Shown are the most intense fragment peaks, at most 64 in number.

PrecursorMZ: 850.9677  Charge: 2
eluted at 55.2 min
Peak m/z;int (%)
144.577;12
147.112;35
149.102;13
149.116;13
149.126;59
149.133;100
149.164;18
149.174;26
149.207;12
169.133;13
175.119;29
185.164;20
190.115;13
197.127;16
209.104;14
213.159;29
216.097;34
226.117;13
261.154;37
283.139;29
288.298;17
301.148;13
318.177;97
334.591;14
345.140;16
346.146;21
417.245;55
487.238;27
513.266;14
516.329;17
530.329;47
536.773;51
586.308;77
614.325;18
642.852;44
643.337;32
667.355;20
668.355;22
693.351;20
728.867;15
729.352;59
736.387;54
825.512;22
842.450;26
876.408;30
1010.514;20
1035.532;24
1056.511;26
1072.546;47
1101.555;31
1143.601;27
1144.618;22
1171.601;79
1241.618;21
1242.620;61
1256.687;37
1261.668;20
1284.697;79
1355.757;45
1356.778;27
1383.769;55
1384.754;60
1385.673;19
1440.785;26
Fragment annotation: 147.11 y1 +K, 261.15 y2 +N, 318.18 y3 +G, 417.25 y4 +V, 530.33 y5 +L, 825.51 y8 +PVV, 614.33 b5, 729.35 b6 +D, 876.41 b7 +F, 487.24 b8^2 +P, 1072.55 b9 +V, 536.77 b9^2, 1171.60 b10 +V, 586.31 b10^2, 1284.70 b11 +L, 642.85 b11^2, 1383.77 b12 +V, 1440.79 b13 +G, 301.15 y3-NH3, 728.87 y13-NH3^2, 1355.76 a12, 842.45 precursor-NH3^2, 169.13 int PV-CO, 185.16 int VL-CO, 197.13 int PV, 213.16 int VL
Call: VKDRDDFPVVLVGNK (very strong)
Modified residues: none
Theoretical neutral mass: 1699.9257 Da
Mass error: -2.9 ppm
Matched intensity: 51%
Cleavages seen: 10 of 14
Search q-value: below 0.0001
Protein match: Ras-related protein R-Ras (RRAS, P10301)
Location: 129-143

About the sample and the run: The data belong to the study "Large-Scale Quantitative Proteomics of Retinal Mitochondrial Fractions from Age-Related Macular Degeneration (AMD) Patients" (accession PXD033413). Organism: Homo sapiens. Conditions of this sample: material: retinal pigment epithelium, organelle-enriched fraction; clinical group: early AMD (Minnesota Grading System stage 2). Peptides were generated by digestion with trypsin. Analysis was carried out on Orbitrap Fusion Lumos.